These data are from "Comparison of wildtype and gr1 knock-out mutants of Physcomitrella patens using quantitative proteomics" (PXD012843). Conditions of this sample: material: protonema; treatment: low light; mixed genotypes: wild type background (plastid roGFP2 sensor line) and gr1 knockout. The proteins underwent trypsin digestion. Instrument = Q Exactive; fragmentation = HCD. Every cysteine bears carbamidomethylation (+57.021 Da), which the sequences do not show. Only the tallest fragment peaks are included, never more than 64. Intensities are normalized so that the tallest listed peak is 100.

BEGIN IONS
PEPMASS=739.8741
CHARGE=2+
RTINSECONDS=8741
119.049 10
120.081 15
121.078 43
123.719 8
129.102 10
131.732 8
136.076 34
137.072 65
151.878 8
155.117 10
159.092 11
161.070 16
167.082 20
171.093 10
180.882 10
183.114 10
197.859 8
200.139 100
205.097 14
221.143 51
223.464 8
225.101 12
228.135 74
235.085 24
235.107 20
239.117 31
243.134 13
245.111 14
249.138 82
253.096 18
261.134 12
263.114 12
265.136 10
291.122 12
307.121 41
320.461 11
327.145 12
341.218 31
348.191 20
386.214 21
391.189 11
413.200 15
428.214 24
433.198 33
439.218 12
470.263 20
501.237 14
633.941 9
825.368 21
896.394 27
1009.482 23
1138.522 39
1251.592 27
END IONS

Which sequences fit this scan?
NLIEIAEQEYEK 0.99

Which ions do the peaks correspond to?
m/z 129.10: y1-H2O
m/z 136.08: Imm-Y
m/z 200.14: a2
m/z 228.14: b2
m/z 341.22: b3
m/z 439.22: y3
m/z 470.26: b4
m/z 825.37: y6
m/z 896.39: y7
m/z 1009.48: y8
m/z 1138.52: y9
m/z 1251.59: y10

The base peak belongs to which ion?
The peak at m/z 200.139 comes from a2, that is, the first 2 residues (NL), charge 1+, minus CO.